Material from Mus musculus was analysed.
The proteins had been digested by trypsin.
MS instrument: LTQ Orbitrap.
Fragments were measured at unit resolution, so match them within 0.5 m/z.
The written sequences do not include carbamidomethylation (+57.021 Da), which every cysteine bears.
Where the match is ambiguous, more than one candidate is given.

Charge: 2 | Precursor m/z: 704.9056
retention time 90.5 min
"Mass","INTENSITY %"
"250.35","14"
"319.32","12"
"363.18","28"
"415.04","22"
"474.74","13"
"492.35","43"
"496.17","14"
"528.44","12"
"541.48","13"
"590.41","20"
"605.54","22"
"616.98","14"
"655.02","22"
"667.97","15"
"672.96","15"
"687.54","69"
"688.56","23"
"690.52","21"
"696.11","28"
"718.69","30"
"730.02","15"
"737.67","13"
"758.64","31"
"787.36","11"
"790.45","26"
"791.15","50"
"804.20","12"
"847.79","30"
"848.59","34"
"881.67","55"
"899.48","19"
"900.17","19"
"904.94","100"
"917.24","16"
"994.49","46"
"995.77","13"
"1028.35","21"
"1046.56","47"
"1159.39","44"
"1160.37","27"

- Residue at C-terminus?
  Lysine, symbol K.

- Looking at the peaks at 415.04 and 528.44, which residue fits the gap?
  Difference 113.40, in line with leucine or isoleucine (L/I) (residue mass 113.08).

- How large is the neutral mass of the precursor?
  Taking the proton mass 1.00728 off the m/z and then multiplying by 2 gives 1407.797 Da.

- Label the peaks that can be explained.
  250.35  y2 +PK[+6.0201]
363.18  y3 +I
492.35  y4 +E
605.54  y5 +L
718.69  y6 +L
881.67  y7 +Y
994.49  y8 +L
415.04  b4
528.44  b5 +L
804.20  b7 +YL
1046.56  b9 +LE
899.48  b8-H2O
696.11  parent-H2O^2

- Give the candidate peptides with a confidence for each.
  EDAVLYLLEIPK[+6.0201]
Reliability: 99%
Other contenders: none

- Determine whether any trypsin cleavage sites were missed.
  None.

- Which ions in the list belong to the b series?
  b4, b5, b7 and b9.